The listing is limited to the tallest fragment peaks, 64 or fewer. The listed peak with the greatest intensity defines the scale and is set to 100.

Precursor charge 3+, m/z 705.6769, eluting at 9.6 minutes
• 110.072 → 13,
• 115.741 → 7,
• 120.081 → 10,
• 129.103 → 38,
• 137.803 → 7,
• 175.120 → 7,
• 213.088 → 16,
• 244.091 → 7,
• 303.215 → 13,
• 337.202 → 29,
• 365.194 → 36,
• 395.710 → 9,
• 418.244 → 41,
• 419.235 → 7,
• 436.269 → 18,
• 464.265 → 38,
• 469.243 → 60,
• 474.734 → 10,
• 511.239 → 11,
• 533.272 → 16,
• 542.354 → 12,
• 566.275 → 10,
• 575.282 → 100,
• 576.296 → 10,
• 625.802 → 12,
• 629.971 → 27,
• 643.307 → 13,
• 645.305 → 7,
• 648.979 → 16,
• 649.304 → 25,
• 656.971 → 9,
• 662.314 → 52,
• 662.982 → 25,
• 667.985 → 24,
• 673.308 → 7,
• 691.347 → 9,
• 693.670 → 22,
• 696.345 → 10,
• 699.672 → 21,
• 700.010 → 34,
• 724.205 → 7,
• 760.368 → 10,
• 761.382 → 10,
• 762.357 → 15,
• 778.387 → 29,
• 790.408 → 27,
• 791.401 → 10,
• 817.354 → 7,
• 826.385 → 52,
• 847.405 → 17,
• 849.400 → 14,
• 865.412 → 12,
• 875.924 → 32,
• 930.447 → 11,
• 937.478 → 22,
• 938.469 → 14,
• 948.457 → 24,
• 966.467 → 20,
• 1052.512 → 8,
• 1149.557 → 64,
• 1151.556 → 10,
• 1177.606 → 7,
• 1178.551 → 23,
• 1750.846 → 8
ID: LGGHVNEASTPDFKEDDRK (confidence 0.99)
Monoisotopic mass: 2114.0029 Da
Mass error: +2.8 ppm
Source protein: NADH oxidase (DEACI_0915, A0A8S0VW01)
Residues: 435-453
Species: Acididesulfobacillus acetoxydans
Neutral mass: 2114.009 Da
Order not fixed by the main ion series: N6-A8, R18-K19
Peak assignments: y9++ at 575.28; y9 at 1149.56; y7++ at 469.24; y5 at 662.31; y14++ at 826.39; y3 at 418.24; y1-H2O at 129.10; b5 at 464.27; b4 at 365.19; precursor-NH3+++ at 700.01; y15++ at 875.92; b8 at 778.39; a4 at 337.20; y16+++ at 629.97; y6 at 790.41; b10-H2O at 948.46; y18+++ at 667.99; b12 at 1178.55; y7 at 937.48; precursor-H2O+++ at 699.67; b10 at 966.47; a5 at 436.27; b9-H2O at 847.41; int PD at 213.09; y17+++ at 648.98; y4 at 533.27; b16++ at 849.40; a10 at 938.47; imm. H at 110.07; y2 at 303.22; y10++ at 625.80; b9 at 865.41; b10-H2O++ at 474.73; y9-H2O++ at 566.28; imm. F at 120.08; b8-H2O at 760.37; y6++ at 395.71; y8 at 1052.51; y15 at 1750.85

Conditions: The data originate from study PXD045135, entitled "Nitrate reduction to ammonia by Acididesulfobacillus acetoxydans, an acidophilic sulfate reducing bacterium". The sample under study is from Acididesulfobacillus acetoxydans. Sample details: strain: DSM 29876; material: cells; medium: anoxic basal medium with glycerol and yeast extract; time: mid-exponential phase; treatment: nitrate as electron acceptor (20 mM nitrate). The peptides result from digestion with trypsin. Run on Orbitrap Exploris 480, fragmented with HCD.